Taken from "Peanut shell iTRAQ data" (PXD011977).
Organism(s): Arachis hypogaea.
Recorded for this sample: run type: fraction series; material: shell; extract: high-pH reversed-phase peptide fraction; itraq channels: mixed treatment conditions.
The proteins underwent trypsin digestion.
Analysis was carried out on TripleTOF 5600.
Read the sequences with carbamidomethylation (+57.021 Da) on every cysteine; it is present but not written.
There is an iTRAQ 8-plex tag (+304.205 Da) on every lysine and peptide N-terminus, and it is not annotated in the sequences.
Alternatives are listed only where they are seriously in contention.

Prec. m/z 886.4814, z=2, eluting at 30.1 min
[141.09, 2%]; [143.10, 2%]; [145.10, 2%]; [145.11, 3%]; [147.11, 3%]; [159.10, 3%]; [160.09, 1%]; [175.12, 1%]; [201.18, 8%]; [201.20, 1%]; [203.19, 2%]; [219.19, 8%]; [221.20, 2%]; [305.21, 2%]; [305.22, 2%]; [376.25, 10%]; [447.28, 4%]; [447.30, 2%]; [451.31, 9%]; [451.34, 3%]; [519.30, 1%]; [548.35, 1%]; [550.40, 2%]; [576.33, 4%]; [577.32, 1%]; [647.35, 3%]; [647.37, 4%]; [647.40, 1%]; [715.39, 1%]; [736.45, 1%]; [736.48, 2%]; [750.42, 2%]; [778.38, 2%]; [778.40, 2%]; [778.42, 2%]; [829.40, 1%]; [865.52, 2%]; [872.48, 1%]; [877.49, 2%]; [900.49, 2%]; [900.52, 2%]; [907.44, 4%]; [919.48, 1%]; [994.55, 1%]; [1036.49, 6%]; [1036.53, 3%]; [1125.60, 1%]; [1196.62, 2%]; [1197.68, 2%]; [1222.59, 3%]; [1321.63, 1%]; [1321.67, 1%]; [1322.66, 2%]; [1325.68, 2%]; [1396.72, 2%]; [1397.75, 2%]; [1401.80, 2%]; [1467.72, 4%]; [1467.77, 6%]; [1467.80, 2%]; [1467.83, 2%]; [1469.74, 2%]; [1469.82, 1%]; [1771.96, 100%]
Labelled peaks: 451.31: y1 +K | 550.40: y2 +V | 736.45: y3 +W | 865.52: y4 +E | 994.55: y5 +E | 1125.60: y6 +M | 1196.62: y7 +A | 1325.68: y8 +E | 1396.72: y9 +A | 376.25: b1 +A | 447.28: b2 +A | 576.33: b3 +E | 647.37: b4 +A | 778.40: b5 +M | 907.44: b6 +E | 1036.49: b7 +E | 1222.59: b8 +W | 1321.63: b9 +V | 1771.96: precursor
Candidate: AAEAMEEWVK
Match confidence: 0.99
Also possible: none
Calculated mass: 1770.9436 Da | Precursor error: +2.6 ppm | Intensity explained: 62% | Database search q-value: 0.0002 | Species: Arachis hypogaea | Precursor neutral mass: 1770.948 Da | Order not shown by the fragments: none